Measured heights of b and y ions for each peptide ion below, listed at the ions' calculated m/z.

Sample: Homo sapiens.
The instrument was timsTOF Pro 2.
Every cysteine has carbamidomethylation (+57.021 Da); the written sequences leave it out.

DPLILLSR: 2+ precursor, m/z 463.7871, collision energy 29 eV
326.17	12	b3
375.24	16	y3
488.32	56	y4
552.34	19	b5
601.40	100	y5
714.49	23	y6

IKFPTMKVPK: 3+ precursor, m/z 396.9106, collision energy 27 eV
242.19	54	b2
244.17	100	y2
343.23	87	y3
352.21	80	y6^2
389.25	38	b3
400.74	55	y7^2
471.33	73	y4
473.28	80	b8^2
474.27	30	y8^2
538.32	30	y9^2
602.37	37	y5
703.42	60	y6
800.47	40	y7
947.54	69	y8

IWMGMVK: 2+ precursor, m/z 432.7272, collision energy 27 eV
246.18	47	y2
300.17	33	b2
377.22	44	y3
434.24	32	y4
488.23	35	b4
565.28	90	y5
751.36	100	y6

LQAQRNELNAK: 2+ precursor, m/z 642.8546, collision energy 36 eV
242.15	25	b2
332.19	100	y3
574.32	32	y5
597.35	16	b5
688.36	11	y6
711.39	6	b6
840.43	31	b7
844.46	30	y7
953.52	70	b8
972.52	14	y8
1043.56	30	y9
1067.56	83	b9
1138.60	31	b10
1171.62	14	y10

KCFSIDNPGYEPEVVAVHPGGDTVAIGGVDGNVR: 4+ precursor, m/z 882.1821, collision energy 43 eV
433.20	52	b7^2
436.20	59	b3
445.25	5	y4
510.23	37	b9^2
523.23	5	b4
560.28	53	y5
591.77	46	b10^2
636.32	23	b5
656.29	42	b11^2
659.35	28	y6
665.34	50	y14^2
716.37	56	y7
742.38	41	y16^2
751.34	21	b6
773.39	100	y8
810.91	34	y17^2
860.44	33	y18^2
865.39	44	b7
868.40	24	b15^2
886.47	43	y9
895.96	38	y19^2
945.50	52	y20^2
953.46	20	b17^2
957.51	27	y10
962.44	30	b8
1019.46	32	b9
1056.58	11	y11
1059.55	32	y22^2
1108.08	59	y23^2
1172.60	51	y24^2
1182.52	32	b10
1185.05	33	b22^2
1235.57	36	b23^2
1254.13	33	y25^2
1282.64	42	y26^2
1285.10	39	b24^2
1311.57	21	b11
1320.62	18	b25^2
1329.68	33	y14
1331.17	29	y27^2
1377.17	32	b26^2

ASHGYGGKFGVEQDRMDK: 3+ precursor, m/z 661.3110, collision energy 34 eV
296.14	100	b3
461.21	97	y7^2
531.26	78	b11^2
573.24	50	b6
612.79	65	y10^2
664.31	80	y5
705.35	52	y12^2
717.33	81	b14^2
733.86	62	y13^2
758.36	32	b8
792.37	57	y6
843.90	73	y15^2
905.43	39	b9
912.43	62	y16^2
921.41	43	y7
1077.50	53	y9

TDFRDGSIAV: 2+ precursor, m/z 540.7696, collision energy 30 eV
217.08	78	b2
520.25	64	b4
692.30	69	b6
717.39	30	y7
779.33	48	b7
864.46	7	y8
892.42	100	b8
963.45	73	b9
979.48	9	y9

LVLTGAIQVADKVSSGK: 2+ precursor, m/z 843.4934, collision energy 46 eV
291.17	35	y3
378.20	49	y4
427.29	72	b4
477.27	57	y5
555.35	17	b6
605.36	59	y6
668.43	29	b7
720.39	100	y7
791.43	37	y8
796.49	35	b8
890.49	20	y9
895.56	62	b9
1018.55	46	y10
1081.63	9	b11
1131.64	54	y11
1202.67	36	y12
1259.70	25	y13
1308.79	48	b13
1360.74	40	y14
1473.83	23	y15

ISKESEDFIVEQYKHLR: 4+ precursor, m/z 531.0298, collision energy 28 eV
288.20	21	y2
422.74	35	y6^2
425.26	29	y3
458.26	24	b4
487.26	27	y7^2
536.80	100	y8^2
545.29	9	b5
553.36	17	y4
593.34	38	y9^2
639.32	7	b11^2
666.87	26	y10^2
674.34	22	b6
716.42	44	y5
724.39	27	y11^2
789.36	10	b7
832.43	35	y13^2
844.48	15	y6
896.95	34	y14^2
936.43	34	b8
973.52	15	y7
1049.52	11	b9
1072.59	23	y8

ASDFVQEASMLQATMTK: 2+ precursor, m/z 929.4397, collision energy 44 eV
274.10	93	b3
520.24	80	b5
648.30	87	b6
679.34	33	y6
777.34	63	b7
792.43	29	y7
935.41	100	b9
1081.54	99	y10
1210.58	71	y11

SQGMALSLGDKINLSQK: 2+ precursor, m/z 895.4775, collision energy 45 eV
273.12	82	b3
362.20	56	y3
404.16	32	b4
475.20	45	b5
475.29	50	y4
588.28	32	b6
589.33	48	y5
675.31	49	b7
702.41	36	y6
788.40	42	b8
830.51	38	y7
845.42	32	b9
945.54	57	y8
1002.56	100	y9
1088.54	62	b11
1115.64	20	y10
1201.62	47	b12
1202.67	37	y11
1315.76	47	y12
1386.80	47	y13
1428.75	45	b14
1515.78	50	b15
1574.86	30	y15

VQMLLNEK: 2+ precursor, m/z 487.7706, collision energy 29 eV
390.20	44	y3
472.26	18	b4
503.28	27	y4
616.37	21	y5
699.39	29	b6
747.41	100	y6
875.47	16	y7